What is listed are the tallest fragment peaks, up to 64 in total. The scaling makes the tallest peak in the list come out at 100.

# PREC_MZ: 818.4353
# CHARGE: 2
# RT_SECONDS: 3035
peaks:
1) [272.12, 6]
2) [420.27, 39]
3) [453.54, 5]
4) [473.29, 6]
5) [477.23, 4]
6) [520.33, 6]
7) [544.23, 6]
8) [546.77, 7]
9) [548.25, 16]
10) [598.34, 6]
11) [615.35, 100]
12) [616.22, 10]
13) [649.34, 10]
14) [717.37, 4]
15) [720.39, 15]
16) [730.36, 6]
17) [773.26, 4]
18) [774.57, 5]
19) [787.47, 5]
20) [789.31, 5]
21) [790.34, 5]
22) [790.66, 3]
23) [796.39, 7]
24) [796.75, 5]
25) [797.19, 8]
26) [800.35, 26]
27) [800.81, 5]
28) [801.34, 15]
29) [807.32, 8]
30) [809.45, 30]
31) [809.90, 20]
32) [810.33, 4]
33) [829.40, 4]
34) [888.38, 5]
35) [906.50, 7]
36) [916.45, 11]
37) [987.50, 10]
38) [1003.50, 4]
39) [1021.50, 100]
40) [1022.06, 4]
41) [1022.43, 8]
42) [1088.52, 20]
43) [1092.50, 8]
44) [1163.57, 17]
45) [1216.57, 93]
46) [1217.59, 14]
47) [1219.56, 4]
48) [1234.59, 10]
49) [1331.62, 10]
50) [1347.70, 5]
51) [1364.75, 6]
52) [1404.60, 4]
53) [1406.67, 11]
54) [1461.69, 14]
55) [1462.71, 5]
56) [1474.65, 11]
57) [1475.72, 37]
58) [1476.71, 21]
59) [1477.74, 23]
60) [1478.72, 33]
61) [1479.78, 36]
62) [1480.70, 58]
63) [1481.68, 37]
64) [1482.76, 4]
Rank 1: (+304.21)-N(+0.98)GATASVDAAALNR
Chance of being right: 99%
Close rivals: none
Modified residues: a TMTpro tag on the N-terminus and deamidation on N1; Calculated mass: 1634.8549 Da; Precursor mass error: +0.7 ppm; Cleavages seen: 13 of 13; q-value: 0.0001; From protein: Circadian input-output histidine kinase CikA (KY5_5876, A0A291QHD3); Residues: 28-41; Taxon: Streptomyces formicae; Observed mass: 1634.856 Da; Order not shown by the fragments: none
Fragment annotation: y2-NH3 (272.12), b1 (420.27), y4 (473.29), b2 (477.23), a3 (520.33), y5 (544.23), b3 (548.25), y6-NH3 (598.34), y6 (615.35), y6 isotope (616.22), b4 (649.34), b5 (720.39), y7 (730.36), b6-H2O (789.31), b6 (807.32), p-H2O++ (809.45), y8 (829.40), b7-H2O (888.38), b7 (906.50), y9 (916.45), y10 (987.50), b8-H2O (1003.50), b8 (1021.50), y11 (1088.52), b9 (1092.50), b10 (1163.57), y13 (1216.57), b11 (1234.59), b12 (1347.70), b13 (1461.69), b13 isotope (1462.71)

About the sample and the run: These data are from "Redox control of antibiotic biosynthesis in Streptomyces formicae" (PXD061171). The sample comes from Streptomyces formicae. The sample: material: whole-cell biomass; medium: SFM agar; time: 5 days growth. Peptides were produced with trypsin as the protease. Acquisition details: instrument Orbitrap Eclipse, fragmentation CID. The fragment scans are low resolution (about ±0.5 m/z).